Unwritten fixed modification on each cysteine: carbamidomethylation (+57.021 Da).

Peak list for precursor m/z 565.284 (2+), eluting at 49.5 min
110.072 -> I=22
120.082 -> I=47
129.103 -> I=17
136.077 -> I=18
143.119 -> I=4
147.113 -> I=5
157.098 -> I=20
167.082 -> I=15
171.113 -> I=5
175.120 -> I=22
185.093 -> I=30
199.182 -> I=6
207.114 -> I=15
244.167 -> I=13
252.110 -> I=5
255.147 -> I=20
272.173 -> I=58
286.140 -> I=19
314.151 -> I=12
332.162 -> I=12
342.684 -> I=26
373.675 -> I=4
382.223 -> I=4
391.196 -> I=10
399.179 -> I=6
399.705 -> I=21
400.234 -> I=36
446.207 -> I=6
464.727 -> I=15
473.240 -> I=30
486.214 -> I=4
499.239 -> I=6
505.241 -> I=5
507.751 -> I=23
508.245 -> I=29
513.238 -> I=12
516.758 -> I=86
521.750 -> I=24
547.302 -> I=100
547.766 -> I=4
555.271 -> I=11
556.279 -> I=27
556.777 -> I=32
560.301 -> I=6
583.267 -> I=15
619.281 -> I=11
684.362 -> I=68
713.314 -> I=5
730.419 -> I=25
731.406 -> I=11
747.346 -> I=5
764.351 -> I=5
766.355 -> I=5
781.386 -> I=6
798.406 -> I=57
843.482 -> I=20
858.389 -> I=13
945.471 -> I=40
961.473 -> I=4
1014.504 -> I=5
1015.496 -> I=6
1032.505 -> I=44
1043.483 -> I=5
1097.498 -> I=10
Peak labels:
- 175.120: y1
- 272.173: y2
- 400.234: y3
- 547.302: y4
- 684.362: y5
- 342.684: y5++
- 798.406: y6
- 399.705: y6++
- 945.471: y7
- 473.240: y7++
- 1032.505: y8
- 516.758: y8++
- 185.093: b2
- 332.162: b3
- 446.207: b4
- 583.267: b5
- 858.389: b7
- 255.147: y2-NH3
- 382.223: y3-H2O
- 781.386: y6-NH3
- 391.196: y6-NH3++
- 464.727: y7-NH3++
- 1014.504: y8-H2O
- 507.751: y8-H2O++
- 508.245: y8-NH3++
- 167.082: b2-H2O
- 314.151: b3-H2O
- 713.314: b6-NH3
- 157.098: a2
- 555.271: a5
- 556.279: precursor-H2O++
- 556.777: precursor-NH3++
- 252.110: internal-NH
- 399.179: internal-FNH
- 486.214: internal-SFNH
- 110.072: Imm-H
- 120.082: Imm-F
Candidate: PSFNHFQPR (secure)
Modified residues: none
Elemental formula: C52H72N16O13
Calculated mass: 1128.5465 Da
Bonds covered: 8 of 8
Taxon: Homo sapiens
Neutral mass: 1128.553 Da

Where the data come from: Organism: Homo sapiens. Spectra were acquired by HCD fragmentation.